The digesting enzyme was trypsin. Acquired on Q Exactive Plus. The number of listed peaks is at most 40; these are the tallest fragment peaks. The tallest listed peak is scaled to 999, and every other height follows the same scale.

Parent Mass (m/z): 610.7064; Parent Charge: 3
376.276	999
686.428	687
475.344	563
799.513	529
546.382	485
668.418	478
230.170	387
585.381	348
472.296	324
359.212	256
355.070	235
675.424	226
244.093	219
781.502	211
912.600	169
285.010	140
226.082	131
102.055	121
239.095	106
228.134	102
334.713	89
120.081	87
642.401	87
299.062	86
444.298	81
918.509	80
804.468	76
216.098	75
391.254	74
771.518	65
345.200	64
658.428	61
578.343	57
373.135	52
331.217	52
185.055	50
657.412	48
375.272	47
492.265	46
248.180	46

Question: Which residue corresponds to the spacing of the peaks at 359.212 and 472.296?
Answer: Observed difference: 113.084. Matching residue: leucine or isoleucine (L/I). Residue mass: 113.084.

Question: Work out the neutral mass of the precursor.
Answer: 1829.097 Da, calculated as (m/z − 1.00728) × 3.

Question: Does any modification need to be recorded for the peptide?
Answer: Affirmative: a TMT 6/10/11-plex tag on the N-terminus and a TMT 6/10/11-plex tag on K12.

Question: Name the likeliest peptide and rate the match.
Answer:
1. [+229.1629]-EILTLLNEEAVK[+229.1629]	99%

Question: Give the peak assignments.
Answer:
- 102.055: imm(E)
- 216.098: internal NE-CO
- 226.082: internal NE-H2O
- 228.134: internal LN
- 230.170: tag ion
- 244.093: internal NE
- 331.217: a_1
- 359.212: b_1
- 373.135: internal NEE
- 376.276: y_1
- 444.298: a_2
- 472.296: b_2
- 475.344: y_2
- 546.382: y_3
- 585.381: b_3
- 657.412: y_4-H2O
- 668.418: b_4-H2O
- 675.424: y_4
- 686.428: b_4
- 771.518: a_5
- 781.502: b_5-H2O
- 799.513: b_5
- 804.468: y_5
- 912.600: b_6
- 918.509: y_6